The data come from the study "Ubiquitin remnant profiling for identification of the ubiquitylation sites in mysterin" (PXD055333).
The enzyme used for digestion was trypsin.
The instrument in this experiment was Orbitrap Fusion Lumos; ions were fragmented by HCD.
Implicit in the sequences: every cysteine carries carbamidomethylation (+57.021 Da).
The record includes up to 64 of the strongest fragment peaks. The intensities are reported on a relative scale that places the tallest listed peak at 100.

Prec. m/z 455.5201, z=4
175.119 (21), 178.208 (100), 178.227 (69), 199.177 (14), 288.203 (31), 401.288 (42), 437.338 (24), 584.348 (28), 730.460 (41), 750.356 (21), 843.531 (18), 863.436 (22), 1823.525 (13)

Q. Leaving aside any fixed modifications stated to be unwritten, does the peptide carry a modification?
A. Yes, report a diglycine remnant of ubiquitin on K11.

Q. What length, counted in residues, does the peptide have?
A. A total of 14 residues.

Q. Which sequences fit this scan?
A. LNEQHQLILSK(gg)LLR (near certain)

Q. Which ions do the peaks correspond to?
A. y1 175.12, y2 288.20, y3 401.29, y5 730.46, b6 750.36, y6 843.53, b7 863.44

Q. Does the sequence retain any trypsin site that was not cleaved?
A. No.

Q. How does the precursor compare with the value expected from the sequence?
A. Since the calculated m/z is 455.5192, the error works out to +2.0 ppm.

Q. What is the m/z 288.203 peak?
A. It is y2 at m/z 288.203: the last 2 residues (LR), charge 1+.